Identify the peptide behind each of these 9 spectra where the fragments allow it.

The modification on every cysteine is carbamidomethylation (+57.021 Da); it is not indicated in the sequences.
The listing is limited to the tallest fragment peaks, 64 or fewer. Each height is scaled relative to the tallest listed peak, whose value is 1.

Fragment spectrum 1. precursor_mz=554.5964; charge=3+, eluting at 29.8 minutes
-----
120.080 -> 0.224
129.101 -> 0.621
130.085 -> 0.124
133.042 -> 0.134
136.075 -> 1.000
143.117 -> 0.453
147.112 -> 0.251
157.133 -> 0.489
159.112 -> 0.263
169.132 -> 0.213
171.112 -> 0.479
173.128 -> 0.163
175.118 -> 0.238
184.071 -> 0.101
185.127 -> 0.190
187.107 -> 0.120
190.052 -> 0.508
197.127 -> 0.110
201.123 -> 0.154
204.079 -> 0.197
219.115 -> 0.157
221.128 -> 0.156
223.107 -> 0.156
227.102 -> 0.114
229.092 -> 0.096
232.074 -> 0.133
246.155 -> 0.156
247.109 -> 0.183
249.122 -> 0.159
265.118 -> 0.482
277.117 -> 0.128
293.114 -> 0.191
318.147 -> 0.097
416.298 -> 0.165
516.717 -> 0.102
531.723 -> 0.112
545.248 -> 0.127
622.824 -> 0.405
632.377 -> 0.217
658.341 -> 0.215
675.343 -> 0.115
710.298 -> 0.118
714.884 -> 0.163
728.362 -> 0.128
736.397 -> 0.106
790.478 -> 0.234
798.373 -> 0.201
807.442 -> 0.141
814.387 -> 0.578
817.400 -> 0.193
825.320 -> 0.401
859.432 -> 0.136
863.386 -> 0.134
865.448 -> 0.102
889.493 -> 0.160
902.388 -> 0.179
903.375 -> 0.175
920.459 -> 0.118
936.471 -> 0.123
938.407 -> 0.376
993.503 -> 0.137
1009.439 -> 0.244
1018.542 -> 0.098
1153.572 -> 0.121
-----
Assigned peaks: 147.112 = y1 +K | 416.298 = y3 +LR | 632.377 = y5 +TD | 889.493 = y8 +SAV | 1018.542 = y9 +E | 622.824 = y11(2+) +PE | 190.052 = b1 +(ac)-M(ox) | 129.101 = y1-H2O | 130.085 = y1-NH3 | 728.362 = y13-NH3(2+)
Proposed peptide: (ac)-M(ox)NNPEESAVTDLRK
Estimated confidence: good, 90%
Mods: acetylation on the N-terminus and oxidation on M1
Elemental formula: C67H112N20O27S
Calculated mass: 1660.7727 Da
Precursor error: -3.2 ppm
Cleavages seen: 7 of 13
Source protein: THO complex subunit 2 (CELE_T21B10.3, Q22624)
Taxon: Caenorhabditis elegans
Neutral mass: 1660.767 Da

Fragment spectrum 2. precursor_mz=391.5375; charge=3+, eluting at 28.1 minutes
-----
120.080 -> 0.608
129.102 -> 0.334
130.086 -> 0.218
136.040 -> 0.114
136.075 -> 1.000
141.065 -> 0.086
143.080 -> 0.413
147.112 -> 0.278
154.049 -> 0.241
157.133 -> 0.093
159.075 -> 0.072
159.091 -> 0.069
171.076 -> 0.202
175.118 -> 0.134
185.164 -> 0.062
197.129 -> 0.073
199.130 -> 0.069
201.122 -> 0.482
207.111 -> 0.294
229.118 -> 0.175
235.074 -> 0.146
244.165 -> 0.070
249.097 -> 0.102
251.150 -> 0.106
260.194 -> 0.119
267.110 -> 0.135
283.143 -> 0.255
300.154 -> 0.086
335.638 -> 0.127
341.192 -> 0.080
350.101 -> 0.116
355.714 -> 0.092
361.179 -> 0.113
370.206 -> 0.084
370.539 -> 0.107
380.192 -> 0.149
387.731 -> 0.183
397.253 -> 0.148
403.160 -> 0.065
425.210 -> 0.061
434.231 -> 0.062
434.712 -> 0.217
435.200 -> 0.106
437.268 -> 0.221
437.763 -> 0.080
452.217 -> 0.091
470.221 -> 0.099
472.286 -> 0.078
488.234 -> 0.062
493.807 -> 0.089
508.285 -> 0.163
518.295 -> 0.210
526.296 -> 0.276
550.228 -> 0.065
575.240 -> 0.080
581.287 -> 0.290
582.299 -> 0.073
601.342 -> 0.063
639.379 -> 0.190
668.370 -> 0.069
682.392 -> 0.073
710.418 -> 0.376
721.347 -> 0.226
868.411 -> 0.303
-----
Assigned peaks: 147.112 = y1 +K | 260.194 = y2 +L | 397.253 = y3 +H | 199.130 = y3(2+) | 526.296 = y4 +E | 639.379 = y5 +I | 710.418 = y6 +A | 355.714 = y6(2+) | 235.074 = b2 +SM(ox) | 350.101 = b3 +D | 129.102 = y1-H2O | 130.086 = y1-NH3 | 508.285 = y4-H2O | 171.076 = b2-CH4SO | 470.221 = b5-CH4SO | 370.206 = p-CH4SO(3+) | 300.154 = int(DLA) | 380.192 = int(IEH) | 370.539 = p-CH4SO(3+) M+1
Proposed peptide: SM(ox)DLAIEHLK
Estimated confidence: firm, 99%
Mods: oxidation on M2
Elemental formula: C50H85N13O17S
Calculated mass: 1171.5907 Da
Precursor error: -0.0 ppm
Cleavages seen: 8 of 9
Source protein: Isobutyryl-CoA dehydrogenase, mitochondrial (acdh-9, Q95YB2)
Taxon: Caenorhabditis elegans
Neutral mass: 1171.591 Da

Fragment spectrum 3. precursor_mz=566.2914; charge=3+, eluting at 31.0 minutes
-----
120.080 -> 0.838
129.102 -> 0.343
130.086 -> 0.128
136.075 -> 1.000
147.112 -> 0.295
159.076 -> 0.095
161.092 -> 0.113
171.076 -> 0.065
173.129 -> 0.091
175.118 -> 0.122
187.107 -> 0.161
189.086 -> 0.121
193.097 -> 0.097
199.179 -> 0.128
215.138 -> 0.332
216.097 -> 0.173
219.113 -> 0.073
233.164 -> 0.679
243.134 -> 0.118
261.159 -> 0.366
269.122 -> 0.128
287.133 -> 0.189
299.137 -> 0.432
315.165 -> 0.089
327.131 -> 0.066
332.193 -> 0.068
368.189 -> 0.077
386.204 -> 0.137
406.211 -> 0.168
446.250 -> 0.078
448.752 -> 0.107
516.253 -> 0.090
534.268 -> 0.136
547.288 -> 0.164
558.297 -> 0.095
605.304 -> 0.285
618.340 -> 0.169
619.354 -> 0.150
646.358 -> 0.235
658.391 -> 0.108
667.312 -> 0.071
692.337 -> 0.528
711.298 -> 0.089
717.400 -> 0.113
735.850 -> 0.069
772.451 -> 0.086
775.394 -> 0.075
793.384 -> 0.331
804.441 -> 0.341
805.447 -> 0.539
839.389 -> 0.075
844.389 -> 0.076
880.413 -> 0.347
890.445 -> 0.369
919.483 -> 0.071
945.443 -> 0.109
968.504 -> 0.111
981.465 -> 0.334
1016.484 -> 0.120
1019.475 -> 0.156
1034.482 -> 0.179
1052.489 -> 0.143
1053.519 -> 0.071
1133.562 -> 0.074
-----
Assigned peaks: 175.118 = y1 +R | 534.268 = y4 +MID | 605.304 = y5 +A | 692.337 = y6 +S | 646.358 = y11(2+) | 386.204 = y3-NH3 | 516.253 = y4-H2O
Proposed peptide: SSSSGTTRKISAMIDR
Estimated confidence: fair, 80%
Neutral mass: 1695.852 Da

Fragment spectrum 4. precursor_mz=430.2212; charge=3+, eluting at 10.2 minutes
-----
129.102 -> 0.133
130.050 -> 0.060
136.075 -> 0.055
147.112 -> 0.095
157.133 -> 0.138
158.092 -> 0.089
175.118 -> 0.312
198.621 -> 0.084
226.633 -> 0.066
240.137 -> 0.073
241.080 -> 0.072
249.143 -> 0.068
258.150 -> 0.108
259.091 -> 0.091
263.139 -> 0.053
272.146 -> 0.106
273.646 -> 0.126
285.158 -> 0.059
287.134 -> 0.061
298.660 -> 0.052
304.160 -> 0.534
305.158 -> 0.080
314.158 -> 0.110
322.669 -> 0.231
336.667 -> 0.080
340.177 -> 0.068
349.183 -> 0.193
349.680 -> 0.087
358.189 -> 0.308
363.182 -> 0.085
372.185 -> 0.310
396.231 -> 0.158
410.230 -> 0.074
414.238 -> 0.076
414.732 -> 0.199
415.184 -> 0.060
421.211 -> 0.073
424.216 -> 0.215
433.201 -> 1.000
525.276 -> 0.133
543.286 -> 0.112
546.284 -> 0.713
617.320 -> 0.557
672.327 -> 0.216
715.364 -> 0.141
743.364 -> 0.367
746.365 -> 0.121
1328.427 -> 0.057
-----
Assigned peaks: 175.118 = y1 +R | 304.160 = y2 +E | 433.201 = y3 +E | 546.284 = y4 +I | 273.646 = y4(2+) | 617.320 = y5 +A | 746.365 = y6 +E | 543.286 = b4 | 272.146 = b4(2+) | 672.327 = b5 +E | 336.667 = b5(2+) | 743.364 = b6 +A | 372.185 = b6(2+) | 158.092 = y1-NH3 | 287.134 = y2-NH3 | 396.231 = b3-H2O | 198.621 = b3-H2O(2+) | 525.276 = b4-H2O | 263.139 = b4-H2O(2+) | 363.182 = b6-H2O(2+) | 715.364 = a6 | 424.216 = p-H2O(3+) | 241.080 = int(EE-H2O) | 259.091 = int(EE)
Proposed peptide: RKEEEAIEER
Estimated confidence: firm, 99%
Mods: none
Elemental formula: C52H89N17O21
Calculated mass: 1287.6419 Da
Precursor error: -0.1 ppm
Cleavages seen: 6 of 9
Source protein: Chromatin assembly factor 1 subunit A dimerization domain-containing protein (chaf-1, Q9U380)
Taxon: Caenorhabditis elegans
Neutral mass: 1287.642 Da

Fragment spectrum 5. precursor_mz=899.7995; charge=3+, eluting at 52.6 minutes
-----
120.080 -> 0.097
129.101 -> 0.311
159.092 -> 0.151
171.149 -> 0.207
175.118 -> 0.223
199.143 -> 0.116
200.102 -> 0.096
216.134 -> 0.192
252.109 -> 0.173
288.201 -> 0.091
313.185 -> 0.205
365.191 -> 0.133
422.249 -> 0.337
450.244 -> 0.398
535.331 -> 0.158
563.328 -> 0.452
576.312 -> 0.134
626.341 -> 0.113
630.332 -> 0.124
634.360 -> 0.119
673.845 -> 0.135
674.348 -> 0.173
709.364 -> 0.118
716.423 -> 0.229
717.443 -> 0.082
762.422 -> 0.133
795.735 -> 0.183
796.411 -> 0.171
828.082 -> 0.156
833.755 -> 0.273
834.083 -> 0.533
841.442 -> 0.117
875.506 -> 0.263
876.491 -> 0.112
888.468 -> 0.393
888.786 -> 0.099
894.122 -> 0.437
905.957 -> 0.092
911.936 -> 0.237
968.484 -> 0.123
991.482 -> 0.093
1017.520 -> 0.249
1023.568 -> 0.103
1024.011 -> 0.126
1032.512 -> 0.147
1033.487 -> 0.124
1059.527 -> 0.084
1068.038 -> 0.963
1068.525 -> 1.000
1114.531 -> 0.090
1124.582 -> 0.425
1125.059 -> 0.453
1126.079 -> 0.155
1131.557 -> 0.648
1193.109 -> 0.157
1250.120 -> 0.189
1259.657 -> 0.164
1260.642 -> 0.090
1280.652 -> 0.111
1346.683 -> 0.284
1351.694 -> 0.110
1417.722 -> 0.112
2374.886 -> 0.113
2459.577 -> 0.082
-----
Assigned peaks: 175.118 = y1 +R | 288.201 = y2 +L | 716.423 = y6 | 888.468 = y8 +GD | 1017.520 = y9 +E | 1131.557 = y10 +N | 1259.657 = y11 +K | 630.332 = y11(2+) | 1346.683 = y12 +S | 673.845 = y12(2+) | 1417.722 = y13 +A | 709.364 = y13(2+) | 911.936 = y16(2+) +FEE | 968.484 = y17(2+) +L | 1032.512 = y18(2+) +Q | 1068.038 = y19(2+) +A | 1124.582 = y20(2+) +I | 1193.109 = y21(2+) +H | 795.735 = y21(3+) | 1250.120 = y22(2+) +N | 833.755 = y22(3+) | 199.143 = b2 +VV | 313.185 = b3 +N | 450.244 = b4 +H | 563.328 = b5 +I | 634.360 = b6 +A | 762.422 = b7 +Q | 875.506 = b8 +L | 576.312 = b10(2+) +FE | 1280.652 = b11 +E | 1351.694 = b12 +A | 991.482 = b18(2+) | 1114.531 = y10-NH3 | 1059.527 = y19-NH3(2+) | 171.149 = a2 | 422.249 = a4 | 535.331 = a5 | 894.122 = p-NH3(3+) | 200.102 = int(AQ) | 216.134 = int(SK) | 252.109 = int(NH) | 365.191 = int(NHI) | 120.080 = immonium F | 674.348 = y12(2+) M+1 | 834.083 = y22(3+) M+1
Proposed peptide: VVNHIAQLFEEASKNEGDESLVLR
Estimated confidence: firm, 99%
Mods: none
Elemental formula: C117H189N33O40
Calculated mass: 2696.3770 Da
Precursor error: -0.1 ppm
Cleavages seen: 17 of 23
Source protein: Guanyl-specific ribonuclease pgl-1 (pgl-1, Q9TZQ3)
Taxon: Caenorhabditis elegans
Neutral mass: 2696.377 Da

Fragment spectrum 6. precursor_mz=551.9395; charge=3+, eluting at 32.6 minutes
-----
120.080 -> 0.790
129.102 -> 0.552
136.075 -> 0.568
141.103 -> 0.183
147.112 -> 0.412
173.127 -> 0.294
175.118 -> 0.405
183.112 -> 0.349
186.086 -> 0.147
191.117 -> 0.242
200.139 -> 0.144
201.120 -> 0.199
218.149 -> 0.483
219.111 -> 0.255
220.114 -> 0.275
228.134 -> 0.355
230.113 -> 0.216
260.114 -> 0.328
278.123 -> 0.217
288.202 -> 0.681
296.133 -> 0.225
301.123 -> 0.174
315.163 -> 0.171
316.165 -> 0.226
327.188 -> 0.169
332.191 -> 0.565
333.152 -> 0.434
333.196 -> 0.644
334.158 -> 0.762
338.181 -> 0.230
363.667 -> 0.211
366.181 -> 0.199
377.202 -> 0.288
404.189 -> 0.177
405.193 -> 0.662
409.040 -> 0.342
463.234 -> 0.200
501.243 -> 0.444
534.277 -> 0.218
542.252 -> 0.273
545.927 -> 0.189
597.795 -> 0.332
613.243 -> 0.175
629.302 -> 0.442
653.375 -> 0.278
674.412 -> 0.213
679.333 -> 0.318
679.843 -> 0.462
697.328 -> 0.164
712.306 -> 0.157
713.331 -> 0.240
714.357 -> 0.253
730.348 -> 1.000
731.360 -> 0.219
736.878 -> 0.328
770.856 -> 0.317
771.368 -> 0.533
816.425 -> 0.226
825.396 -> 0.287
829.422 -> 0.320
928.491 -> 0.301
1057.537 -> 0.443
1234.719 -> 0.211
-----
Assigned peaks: 175.118 = y1 +R | 338.181 = y2 +Y | 501.243 = y3 +Y | 629.302 = y4 +Q | 730.348 = y5 +T | 829.422 = y6 +V | 928.491 = y7 +V | 1057.537 = y8 +E | 597.795 = y9(2+) +H | 770.856 = y12(2+) +NMT | 228.134 = b2 +LN | 363.667 = b6(2+) | 825.396 = b7 +V | 713.331 = y5-NH3 | 404.189 = b7-H2O(2+) | 200.139 = a2 | 545.927 = p-H2O(3+) | 136.075 = immonium Y
Proposed peptide: LNMTHEVVTQYYR
Estimated confidence: firm, 99%
Mods: none
Elemental formula: C73H112N20O22S
Calculated mass: 1652.7981 Da
Precursor error: -0.8 ppm
Cleavages seen: 11 of 12
Source protein: Serine/threonine kinase NLK (lit-1, Q9U9Y8)
Taxon: Caenorhabditis elegans
Neutral mass: 1652.797 Da

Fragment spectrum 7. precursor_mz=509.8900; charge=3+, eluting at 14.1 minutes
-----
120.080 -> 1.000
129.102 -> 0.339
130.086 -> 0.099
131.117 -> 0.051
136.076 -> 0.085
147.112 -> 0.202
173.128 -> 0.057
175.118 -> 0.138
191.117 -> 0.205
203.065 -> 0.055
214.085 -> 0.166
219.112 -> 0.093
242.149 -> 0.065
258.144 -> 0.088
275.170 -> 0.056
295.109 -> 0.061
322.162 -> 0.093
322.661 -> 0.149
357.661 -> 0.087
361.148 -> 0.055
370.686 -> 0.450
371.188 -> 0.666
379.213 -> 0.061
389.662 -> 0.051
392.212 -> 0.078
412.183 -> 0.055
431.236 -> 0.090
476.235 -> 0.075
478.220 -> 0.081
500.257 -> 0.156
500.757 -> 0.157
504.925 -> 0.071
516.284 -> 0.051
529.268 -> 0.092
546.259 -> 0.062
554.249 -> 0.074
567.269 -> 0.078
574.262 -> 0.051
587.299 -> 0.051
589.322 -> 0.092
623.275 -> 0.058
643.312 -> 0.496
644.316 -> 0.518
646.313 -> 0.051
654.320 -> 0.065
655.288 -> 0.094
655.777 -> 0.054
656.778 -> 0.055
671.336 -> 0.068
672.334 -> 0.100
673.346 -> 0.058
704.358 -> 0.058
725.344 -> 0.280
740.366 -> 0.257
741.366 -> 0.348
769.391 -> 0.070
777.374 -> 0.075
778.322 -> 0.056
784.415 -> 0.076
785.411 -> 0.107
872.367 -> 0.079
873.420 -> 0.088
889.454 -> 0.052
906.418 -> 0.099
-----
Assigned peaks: 147.112 = y1 +K | 392.212 = y4 +GST | 529.268 = y5 +H | 873.420 = y8 +CAL | 554.249 = y10(2+) +SM(ox) | 219.112 = b2 +FA | 129.102 = y1-H2O | 130.086 = y1-NH3 | 191.117 = a2 | 120.080 = immonium F
Proposed peptide: FASDSM(ox)CALHGSTK
Estimated confidence: good, 90%
Mods: oxidation on M6
Elemental formula: C62H98N18O23S2
Calculated mass: 1526.6494 Da
Precursor error: -0.8 ppm
Cleavages seen: 6 of 13
Source protein: WD_REPEATS_REGION domain-containing protein (swd-2.2, Q18403)
Taxon: Caenorhabditis elegans
Neutral mass: 1526.648 Da

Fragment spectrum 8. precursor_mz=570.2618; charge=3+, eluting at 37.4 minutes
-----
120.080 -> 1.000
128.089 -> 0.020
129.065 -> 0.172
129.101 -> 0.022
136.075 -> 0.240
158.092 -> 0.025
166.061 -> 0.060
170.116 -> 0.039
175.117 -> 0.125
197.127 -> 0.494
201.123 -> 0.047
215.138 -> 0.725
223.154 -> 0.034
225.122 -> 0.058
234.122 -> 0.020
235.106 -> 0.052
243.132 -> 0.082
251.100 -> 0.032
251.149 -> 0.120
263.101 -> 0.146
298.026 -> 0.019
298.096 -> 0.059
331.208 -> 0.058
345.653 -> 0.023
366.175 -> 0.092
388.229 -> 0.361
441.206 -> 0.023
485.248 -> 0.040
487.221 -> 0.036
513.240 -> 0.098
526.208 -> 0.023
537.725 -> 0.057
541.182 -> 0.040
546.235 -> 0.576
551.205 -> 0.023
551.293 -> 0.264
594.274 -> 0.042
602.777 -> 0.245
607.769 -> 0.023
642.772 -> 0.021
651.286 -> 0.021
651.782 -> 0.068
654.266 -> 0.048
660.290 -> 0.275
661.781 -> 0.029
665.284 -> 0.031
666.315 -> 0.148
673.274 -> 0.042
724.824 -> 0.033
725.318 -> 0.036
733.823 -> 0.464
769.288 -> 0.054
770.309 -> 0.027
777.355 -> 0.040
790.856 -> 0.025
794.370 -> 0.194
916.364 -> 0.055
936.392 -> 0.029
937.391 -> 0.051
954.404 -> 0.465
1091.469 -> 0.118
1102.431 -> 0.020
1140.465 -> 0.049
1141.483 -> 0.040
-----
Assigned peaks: 175.117 = y1 +R | 331.208 = y3 +GV | 388.229 = y4 +G | 551.293 = y5 +Y | 666.315 = y6 +D | 794.370 = y7 +Q | 954.404 = y8 +C | 1091.469 = y9 +H | 546.235 = y9(2+) | 602.777 = y10(2+) +I | 660.290 = y11(2+) +D | 733.823 = y12(2+) +F | 243.132 = b2 +EI | 158.092 = y1-NH3 | 777.355 = y7-NH3 | 936.392 = y8-H2O | 537.725 = y9-NH3(2+) | 651.286 = y11-H2O(2+) | 651.782 = y11-NH3(2+) | 724.824 = y12-H2O(2+) | 225.122 = b2-H2O | 487.221 = b4-H2O | 1140.465 = b9-H2O | 215.138 = a2 | 223.154 = int(IH-CO) | 235.106 = int(FD-CO) | 251.149 = int(IH) | 263.101 = int(FD) | 298.096 = int(HC) | 366.175 = int(DIH) | 513.240 = int(FDIH) | 526.208 = int(DIHC) | 541.182 = int(HCQD) | 120.080 = immonium F | 136.075 = immonium Y
Proposed peptide: EIFDIHCQDYGGVR
Estimated confidence: firm, 99%
Mods: only the fixed ones
Elemental formula: C74H109N21O24S
Calculated mass: 1707.7675 Da
Precursor error: -2.3 ppm
Cleavages seen: 11 of 13
Source protein: PRotein arginine MethylTransferase (prmt-9, O02325)
Taxon: Caenorhabditis elegans
Neutral mass: 1707.764 Da

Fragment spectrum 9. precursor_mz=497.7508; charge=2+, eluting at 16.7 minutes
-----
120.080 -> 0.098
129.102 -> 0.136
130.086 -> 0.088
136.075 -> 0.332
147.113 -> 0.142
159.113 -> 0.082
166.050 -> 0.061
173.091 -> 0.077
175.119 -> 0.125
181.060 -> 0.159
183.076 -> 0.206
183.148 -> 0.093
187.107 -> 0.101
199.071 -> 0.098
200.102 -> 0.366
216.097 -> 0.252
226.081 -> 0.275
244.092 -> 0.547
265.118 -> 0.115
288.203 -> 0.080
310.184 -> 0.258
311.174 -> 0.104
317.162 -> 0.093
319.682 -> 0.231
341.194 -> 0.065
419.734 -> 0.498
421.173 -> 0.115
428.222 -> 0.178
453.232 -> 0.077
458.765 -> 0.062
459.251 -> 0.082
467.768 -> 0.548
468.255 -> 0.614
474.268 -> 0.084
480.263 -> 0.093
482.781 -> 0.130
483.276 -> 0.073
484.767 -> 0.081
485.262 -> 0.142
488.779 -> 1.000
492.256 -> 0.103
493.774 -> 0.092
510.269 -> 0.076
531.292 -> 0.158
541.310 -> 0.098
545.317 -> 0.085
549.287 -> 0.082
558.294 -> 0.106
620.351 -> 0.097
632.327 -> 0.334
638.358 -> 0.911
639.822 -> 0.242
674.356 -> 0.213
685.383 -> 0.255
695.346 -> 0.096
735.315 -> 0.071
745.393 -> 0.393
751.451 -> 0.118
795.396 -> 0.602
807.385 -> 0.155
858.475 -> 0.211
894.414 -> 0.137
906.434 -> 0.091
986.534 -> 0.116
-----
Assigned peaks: 175.119 = y1 +R | 288.203 = y2 +L | 474.268 = y4 +GE | 531.292 = y5 +G | 632.327 = y6 +T | 795.396 = y7 +Y | 200.102 = b2 +AQ | 906.434 = y8-NH3 | 453.232 = y8-H2O(2+) | 183.076 = b2-NH3 | 136.075 = immonium Y
Proposed peptide: AQYTGGELR
Estimated confidence: firm, 99%
Mods: none
Elemental formula: C42H67N13O15
Calculated mass: 993.4880 Da
Precursor error: -0.9 ppm
Cleavages seen: 6 of 8
Source protein: Mitochondrial-processing peptidase subunit alpha (mppa-1, Q95XN2)
Taxon: Caenorhabditis elegans
Neutral mass: 993.487 Da

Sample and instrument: Species of origin: Caenorhabditis elegans. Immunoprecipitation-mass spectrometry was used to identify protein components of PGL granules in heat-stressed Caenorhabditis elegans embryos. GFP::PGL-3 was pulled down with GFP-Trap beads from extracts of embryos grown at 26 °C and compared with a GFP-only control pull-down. Conditions of this sample: material: embryos; treatment: heat stress (26 °C); extract: GFP-Trap immunoprecipitation. For digestion, trypsin was used. Instrument used: Orbitrap Exploris 480. Fragmentation used: HCD.